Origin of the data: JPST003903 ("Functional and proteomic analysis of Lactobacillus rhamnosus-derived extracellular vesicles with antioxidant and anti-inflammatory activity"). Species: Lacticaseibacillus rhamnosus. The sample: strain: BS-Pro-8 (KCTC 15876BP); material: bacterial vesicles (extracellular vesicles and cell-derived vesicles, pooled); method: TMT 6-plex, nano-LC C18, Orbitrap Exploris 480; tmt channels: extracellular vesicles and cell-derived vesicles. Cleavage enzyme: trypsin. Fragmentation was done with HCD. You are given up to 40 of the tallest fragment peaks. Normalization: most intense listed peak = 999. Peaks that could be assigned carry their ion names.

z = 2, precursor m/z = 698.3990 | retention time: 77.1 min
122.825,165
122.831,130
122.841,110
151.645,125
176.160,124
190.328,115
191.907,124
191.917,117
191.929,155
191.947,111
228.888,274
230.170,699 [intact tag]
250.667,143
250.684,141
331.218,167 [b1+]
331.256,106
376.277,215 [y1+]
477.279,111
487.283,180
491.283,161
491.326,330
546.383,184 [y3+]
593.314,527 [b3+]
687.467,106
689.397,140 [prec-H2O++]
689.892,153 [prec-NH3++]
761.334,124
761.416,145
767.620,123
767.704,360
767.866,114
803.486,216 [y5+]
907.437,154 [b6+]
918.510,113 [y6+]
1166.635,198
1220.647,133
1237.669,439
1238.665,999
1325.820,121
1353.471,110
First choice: (+229.16)-TFDQEGLK(+229.16)
Certainty: 99%
PTMs: a TMT 6/10/11-plex tag on the N-terminus and a TMT 6/10/11-plex tag on K8
Molecular formula: C57[13C]8H104N12[15N]2O19
Theoretical neutral mass: 1394.7811 Da
Bond coverage: 6 of 7
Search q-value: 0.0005
Stretches of unproven order: Q4-E5